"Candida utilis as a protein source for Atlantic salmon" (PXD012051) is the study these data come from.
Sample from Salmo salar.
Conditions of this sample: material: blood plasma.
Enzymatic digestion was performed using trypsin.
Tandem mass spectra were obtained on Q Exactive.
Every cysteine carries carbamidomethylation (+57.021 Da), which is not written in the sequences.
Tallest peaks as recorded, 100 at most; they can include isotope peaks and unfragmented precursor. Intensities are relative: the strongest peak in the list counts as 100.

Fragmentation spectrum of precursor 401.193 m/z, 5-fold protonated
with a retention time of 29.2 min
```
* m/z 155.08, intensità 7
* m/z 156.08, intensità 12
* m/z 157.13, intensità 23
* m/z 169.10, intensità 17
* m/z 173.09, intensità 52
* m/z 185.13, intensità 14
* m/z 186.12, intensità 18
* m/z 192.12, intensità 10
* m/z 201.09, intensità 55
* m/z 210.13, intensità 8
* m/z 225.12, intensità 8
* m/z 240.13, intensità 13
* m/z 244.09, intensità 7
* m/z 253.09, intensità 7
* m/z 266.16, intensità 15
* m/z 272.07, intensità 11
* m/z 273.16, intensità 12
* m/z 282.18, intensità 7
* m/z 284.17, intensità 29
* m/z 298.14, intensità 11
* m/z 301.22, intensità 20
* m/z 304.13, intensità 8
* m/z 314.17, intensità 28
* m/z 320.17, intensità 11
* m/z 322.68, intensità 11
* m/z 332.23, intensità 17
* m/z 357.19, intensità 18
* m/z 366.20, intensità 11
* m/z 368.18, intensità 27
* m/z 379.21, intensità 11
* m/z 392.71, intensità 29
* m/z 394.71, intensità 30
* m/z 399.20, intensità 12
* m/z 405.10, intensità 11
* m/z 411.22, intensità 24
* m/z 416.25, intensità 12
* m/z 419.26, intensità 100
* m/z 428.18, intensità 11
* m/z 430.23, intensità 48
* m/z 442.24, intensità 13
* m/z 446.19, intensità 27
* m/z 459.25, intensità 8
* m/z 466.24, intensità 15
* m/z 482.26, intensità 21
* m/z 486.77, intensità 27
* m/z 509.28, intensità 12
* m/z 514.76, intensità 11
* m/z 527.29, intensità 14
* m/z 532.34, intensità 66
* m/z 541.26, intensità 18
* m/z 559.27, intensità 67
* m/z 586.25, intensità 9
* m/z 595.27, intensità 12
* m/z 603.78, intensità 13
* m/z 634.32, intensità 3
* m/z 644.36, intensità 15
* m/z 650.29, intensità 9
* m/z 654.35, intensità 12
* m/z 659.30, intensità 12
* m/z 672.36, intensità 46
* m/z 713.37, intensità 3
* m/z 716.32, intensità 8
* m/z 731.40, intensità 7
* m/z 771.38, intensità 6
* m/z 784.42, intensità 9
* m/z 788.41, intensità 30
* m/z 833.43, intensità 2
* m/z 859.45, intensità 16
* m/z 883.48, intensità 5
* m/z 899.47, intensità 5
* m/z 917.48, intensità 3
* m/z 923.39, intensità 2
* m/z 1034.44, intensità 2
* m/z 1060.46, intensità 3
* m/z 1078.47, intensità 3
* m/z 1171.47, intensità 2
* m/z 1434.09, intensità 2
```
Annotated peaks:
284.17,y2 +HK
399.20,y3 +D
527.29,y4 +K
917.48,y7 +DFK
459.25,y7++
603.78,y9++ +CE
201.09,b2 +AE
314.17,b3 +L
411.22,b4 +P
482.26,b5 +A
509.28,y4-H2O
899.47,y7-H2O
514.76,y8-H2O++
595.27,y9-NH3++
659.30,y10-NH3++
716.32,y11-H2O++
173.09,a2
240.13,PAA internal
282.18,LPA internal
405.10,CED internal
Shortlist:
1. AELPAADQCEDFKKDHK (confidence 99%)
Modified residues: only the fixed ones
Formula: C85H132N24O30S
Theoretical neutral mass: 2000.9262 Da
Matched intensity: 27%
Precursor neutral mass: 2000.929 Da
Residues whose order the peaks leave open: A1-E2, A6-Q8, C9-E10, D11-K13, H16-K17
Probable second peptide in the scan: DSKDLLLSGKK (3+), giving y3 332.23, y4 419.26, b4 446.19, y5 532.34, b5 559.27, b6 672.36